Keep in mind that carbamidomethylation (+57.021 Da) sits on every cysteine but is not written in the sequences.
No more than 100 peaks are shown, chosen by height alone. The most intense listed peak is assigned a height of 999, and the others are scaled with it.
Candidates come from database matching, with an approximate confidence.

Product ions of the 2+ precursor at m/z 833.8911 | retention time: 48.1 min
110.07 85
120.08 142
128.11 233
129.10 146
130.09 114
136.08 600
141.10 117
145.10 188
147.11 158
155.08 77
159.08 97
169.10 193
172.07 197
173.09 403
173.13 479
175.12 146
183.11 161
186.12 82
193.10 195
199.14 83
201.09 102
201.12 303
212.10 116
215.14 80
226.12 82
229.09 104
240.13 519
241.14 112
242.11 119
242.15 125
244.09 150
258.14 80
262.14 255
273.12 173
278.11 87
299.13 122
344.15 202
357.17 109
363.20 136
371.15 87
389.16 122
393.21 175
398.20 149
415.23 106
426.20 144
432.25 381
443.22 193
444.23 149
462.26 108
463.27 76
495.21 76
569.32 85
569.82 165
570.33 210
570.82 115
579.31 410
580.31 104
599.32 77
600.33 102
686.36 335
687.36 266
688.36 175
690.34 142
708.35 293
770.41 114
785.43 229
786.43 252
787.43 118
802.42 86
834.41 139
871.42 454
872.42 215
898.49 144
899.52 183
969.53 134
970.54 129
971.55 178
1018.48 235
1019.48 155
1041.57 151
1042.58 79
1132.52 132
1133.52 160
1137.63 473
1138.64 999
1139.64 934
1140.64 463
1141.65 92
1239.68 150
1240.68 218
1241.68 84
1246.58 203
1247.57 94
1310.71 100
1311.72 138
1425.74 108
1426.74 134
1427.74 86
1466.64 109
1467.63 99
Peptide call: VTGYNNFYEFGLDK
Chance of being right: 99%
Formula: C78H107N17O24
Monoisotopic mass: 1665.7675 Da
Explained intensity: 33%
Bond coverage: 11 of 13
Observed mass: 1665.768 Da
Assigned peaks:
mz,ion
120.08,imm F
129.10,y1-H2O
130.09,y1-NH3
136.08,imm Y
147.11,y1
173.13,a2
183.11,b2-H2O
201.12,b2
240.13,b3-H2O
241.14,b3-H2O 13C
258.14,b3
262.14,y2
415.23,y4-NH3
432.25,y4
579.31,y5
580.31,y5 13C
690.34,y6-H2O
708.35,y6
871.42,y7
872.42,y7 13C
1018.48,y8
1019.48,y8 13C
1132.52,y9
1133.52,y9 13C
1246.58,y10
1466.64,y12

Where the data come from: Protease used: trypsin. MS2 spectra: HCD, acquired on Q Exactive.